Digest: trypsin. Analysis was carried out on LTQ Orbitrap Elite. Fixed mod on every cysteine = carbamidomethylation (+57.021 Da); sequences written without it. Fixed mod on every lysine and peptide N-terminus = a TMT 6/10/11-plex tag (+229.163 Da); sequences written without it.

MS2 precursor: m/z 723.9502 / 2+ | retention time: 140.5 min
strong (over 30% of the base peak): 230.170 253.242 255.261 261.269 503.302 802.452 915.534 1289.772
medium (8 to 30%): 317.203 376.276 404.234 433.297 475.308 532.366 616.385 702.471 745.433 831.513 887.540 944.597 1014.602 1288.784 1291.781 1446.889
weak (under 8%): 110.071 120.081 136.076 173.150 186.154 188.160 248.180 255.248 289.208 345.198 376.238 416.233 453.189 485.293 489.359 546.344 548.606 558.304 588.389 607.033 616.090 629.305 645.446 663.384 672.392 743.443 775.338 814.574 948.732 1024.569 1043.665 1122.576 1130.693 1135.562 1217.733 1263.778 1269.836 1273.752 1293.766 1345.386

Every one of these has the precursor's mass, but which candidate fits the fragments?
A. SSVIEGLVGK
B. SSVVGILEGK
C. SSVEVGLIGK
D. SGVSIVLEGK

Answer: A
b and y ions that find a matching peak: 17 for A, 9 for B, 9 for C and 5 for D.

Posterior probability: 0.99
Fragment annotation:
y1: 376.276
y2: 433.297
y3: 532.366
y4: 645.446
y5: 702.471
y6: 831.513
y7: 944.597
y8: 1043.665
y9: 1130.693
b1: 317.203
b2: 404.234
b3: 503.302
b4: 616.385
b5: 745.433
b6: 802.452
b7: 915.534
b8: 1014.602
b3-H2O: 485.293
a1: 289.208
a2: 376.238
a3: 475.308
a4: 588.389
a7: 887.540
p: 1446.889
tag ion: 230.170